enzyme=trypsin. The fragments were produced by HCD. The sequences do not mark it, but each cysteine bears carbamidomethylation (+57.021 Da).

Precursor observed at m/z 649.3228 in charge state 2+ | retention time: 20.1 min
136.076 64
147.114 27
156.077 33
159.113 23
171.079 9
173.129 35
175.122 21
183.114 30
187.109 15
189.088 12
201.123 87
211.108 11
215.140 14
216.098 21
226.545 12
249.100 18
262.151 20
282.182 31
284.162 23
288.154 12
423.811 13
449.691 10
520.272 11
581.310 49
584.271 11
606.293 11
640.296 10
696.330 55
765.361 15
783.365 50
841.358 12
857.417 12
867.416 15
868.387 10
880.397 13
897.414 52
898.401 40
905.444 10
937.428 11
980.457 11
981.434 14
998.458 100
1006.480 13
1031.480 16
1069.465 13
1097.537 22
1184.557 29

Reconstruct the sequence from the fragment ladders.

The precursor ion (m/z 649.3228, charge 2+) has a neutral mass of 1296.631 Da.

y ions read from the C-terminal end; the starting point is water plus a proton (19.018):
y1 175.122: +156.104 = R
y2 262.151: +87.029 = S
y(n) 581.310: +319.159 = tentatively R + Y, order unknown
y(n) 696.330: +115.020 = a gap consistent with D
y(n) 783.365: +87.035 = S
y(n) 897.414: +114.049 = N
y(n) 998.458: +101.044 = T
y(n) 1097.537: +99.079 = V
y(n) 1184.557: +87.020 = S
Gap from the last y ion to MH+: 113.08 = L/I

b fragments, read from the N-terminus, starting with one proton (1.007):
b2 201.123: +200.116 = tentatively L/I + S, or T + V, order unknown
b(n) 937.428: +736.305 = an unassigned stretch
Gap between the last b ion and the whole peptide (MH+, less water): 342.20 = tentatively R + W, order unknown

The complement of y 581.310 lies 220.09 from b 937.428: tentatively G + Y, order unknown
The complement of y 262.151 lies 99.07 from b 937.428: V

So far the sequence reads LSVTNS[115.020 Da][220.09 Da]VSR, with masses in place of the unread parts. L is written for L/I.

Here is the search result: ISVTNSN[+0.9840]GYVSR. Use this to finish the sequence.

- N[+0.9840]: calculated 115.027, observed 115.020
- GY: calculated 220.085, observed 220.09
Whole peptide: calculated 1296.631 Da, measured 1296.631.

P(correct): 99%
Annotation:
136.076  Y immonium
159.113  int. SV-CO
173.129  a2
175.122  y1
183.114  b2-H2O
187.109  int. SV
201.123  b2
216.098  int. TN
262.151  y2
282.182  b3-H2O
288.154  int. SVT
581.310  y5
584.271  y11-NH3++
696.330  y6
765.361  y7-H2O
783.365  y7
880.397  y8-NH3
897.414  y8
937.428  b9
980.457  y9-H2O
981.434  y9-NH3
998.458  y9
1097.537  y10
1184.557  y11